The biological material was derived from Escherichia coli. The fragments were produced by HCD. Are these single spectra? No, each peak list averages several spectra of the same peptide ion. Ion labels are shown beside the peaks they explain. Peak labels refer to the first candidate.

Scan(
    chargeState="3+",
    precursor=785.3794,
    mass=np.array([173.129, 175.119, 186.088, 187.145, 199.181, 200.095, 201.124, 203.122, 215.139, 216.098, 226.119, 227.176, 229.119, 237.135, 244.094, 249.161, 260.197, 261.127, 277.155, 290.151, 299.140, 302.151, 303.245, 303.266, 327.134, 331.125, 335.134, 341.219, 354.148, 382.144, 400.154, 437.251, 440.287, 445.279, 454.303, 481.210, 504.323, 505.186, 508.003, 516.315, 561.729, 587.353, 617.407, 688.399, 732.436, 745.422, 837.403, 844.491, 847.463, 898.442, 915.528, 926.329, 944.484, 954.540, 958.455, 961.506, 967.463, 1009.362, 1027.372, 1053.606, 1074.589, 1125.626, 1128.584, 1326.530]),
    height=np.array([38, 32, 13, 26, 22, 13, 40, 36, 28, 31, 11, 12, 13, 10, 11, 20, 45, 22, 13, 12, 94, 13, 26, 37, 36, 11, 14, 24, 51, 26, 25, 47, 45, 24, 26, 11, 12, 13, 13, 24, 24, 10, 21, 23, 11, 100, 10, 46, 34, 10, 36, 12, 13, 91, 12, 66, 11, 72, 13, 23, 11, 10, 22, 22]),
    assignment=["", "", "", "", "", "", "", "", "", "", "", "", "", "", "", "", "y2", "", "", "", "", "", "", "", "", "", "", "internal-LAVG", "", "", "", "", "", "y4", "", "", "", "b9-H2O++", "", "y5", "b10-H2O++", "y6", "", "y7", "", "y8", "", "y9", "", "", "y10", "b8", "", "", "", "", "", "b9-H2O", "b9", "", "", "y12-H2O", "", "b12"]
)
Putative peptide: RSGET(+79.97)EDATIADLAVGTAAGQIK (prob. 60%) or RS(+79.97)GETEDATIADLAVGTAAGQIK (prob. 40%)
The peaks do not settle the modification site.
Source protein: Enolase (eno, P0A6P9)
Location: 371-393